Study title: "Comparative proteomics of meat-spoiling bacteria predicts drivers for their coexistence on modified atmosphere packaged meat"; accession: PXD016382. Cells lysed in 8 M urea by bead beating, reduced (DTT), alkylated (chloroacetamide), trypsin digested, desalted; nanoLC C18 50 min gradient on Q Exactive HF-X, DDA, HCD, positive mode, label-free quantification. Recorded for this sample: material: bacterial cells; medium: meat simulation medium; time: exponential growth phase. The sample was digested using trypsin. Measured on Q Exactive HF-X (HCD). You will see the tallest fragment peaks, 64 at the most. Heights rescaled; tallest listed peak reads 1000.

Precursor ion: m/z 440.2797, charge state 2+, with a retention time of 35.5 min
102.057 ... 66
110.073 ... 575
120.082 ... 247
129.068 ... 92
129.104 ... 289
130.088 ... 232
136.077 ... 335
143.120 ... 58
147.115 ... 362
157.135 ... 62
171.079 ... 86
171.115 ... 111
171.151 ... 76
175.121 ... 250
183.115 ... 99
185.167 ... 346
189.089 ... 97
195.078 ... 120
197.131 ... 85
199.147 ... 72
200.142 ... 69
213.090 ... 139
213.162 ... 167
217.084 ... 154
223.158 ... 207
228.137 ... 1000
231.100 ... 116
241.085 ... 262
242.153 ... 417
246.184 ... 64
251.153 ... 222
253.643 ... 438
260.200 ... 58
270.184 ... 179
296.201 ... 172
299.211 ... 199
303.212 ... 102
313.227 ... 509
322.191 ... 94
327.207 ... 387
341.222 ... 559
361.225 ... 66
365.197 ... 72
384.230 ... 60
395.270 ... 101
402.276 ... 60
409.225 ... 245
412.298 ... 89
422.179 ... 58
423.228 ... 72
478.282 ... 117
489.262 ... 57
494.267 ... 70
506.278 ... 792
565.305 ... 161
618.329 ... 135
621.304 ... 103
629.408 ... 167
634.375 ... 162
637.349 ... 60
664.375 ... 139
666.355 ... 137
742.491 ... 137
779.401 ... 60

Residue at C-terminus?
K (lysine).

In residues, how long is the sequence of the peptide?
Its length is 8 residues.

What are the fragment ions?
110.073 -> imm. H; 129.104 -> y1-H2O; 130.088 -> y1-NH3; 147.115 -> y1; 223.158 -> a2; 246.184 -> y2; 251.153 -> b2; 365.197 -> b3; 402.276 -> y4; 478.282 -> b4; 629.408 -> y6; 634.375 -> b6; 742.491 -> y7

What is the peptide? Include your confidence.
HLNIVGVK, probability 99%
Looks chimeric with: TDVAAFEK (2+, m/z 440.73): 217.084 -> b2; 423.228 -> y3; 494.267 -> y4; 565.305 -> y5; 664.375 -> y6; 779.401 -> y7